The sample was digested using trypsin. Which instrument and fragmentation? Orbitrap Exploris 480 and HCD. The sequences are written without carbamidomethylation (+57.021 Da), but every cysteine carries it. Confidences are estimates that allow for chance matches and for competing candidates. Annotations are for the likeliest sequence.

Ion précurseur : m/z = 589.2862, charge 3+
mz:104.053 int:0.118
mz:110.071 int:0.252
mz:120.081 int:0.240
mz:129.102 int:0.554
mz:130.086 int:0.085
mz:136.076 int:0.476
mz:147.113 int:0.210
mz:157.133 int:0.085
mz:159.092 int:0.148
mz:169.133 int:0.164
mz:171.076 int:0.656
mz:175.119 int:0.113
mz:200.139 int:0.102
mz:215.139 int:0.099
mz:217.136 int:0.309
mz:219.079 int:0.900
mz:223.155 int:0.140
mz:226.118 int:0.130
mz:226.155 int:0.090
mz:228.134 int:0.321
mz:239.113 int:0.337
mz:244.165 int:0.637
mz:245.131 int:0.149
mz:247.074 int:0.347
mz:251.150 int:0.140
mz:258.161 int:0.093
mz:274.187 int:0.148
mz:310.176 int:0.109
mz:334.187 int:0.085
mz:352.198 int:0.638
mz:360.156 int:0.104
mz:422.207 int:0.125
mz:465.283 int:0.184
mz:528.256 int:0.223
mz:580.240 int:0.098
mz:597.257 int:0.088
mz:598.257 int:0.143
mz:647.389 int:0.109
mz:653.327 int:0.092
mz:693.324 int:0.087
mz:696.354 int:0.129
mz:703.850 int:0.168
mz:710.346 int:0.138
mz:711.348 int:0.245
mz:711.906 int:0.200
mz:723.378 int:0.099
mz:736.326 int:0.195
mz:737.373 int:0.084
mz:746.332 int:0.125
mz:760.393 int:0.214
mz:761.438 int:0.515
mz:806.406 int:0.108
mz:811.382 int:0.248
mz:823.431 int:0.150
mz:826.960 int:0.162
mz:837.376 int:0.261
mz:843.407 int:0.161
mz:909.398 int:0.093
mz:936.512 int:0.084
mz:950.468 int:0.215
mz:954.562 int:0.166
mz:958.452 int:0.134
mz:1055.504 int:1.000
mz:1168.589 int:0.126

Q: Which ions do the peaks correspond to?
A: 147.113 y(1) | 310.176 y(2) | 696.354 y(5) | 811.382 y(6) | 958.452 y(7) | 1055.504 y(8) | 528.256 y(8)++ | 1168.589 y(9) | 653.327 y(10)++ | 703.850 y(11)++ | 760.393 y(12)++ | 247.074 b(2) | 360.156 b(3) | 711.348 b(6) | 129.102 y(1)-H2O | 130.086 y(1)-NH3 | 219.079 a(2) | 334.187 int. ITH-H2O | 352.198 int. ITH | 465.283 int. ITHI | 746.332 int. PFDEEK | 104.053 immonium M | 110.071 immonium H | 120.081 immonium F | 136.076 immonium Y

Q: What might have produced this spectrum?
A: DMITHIPFDEEKYK
Reliability: 99%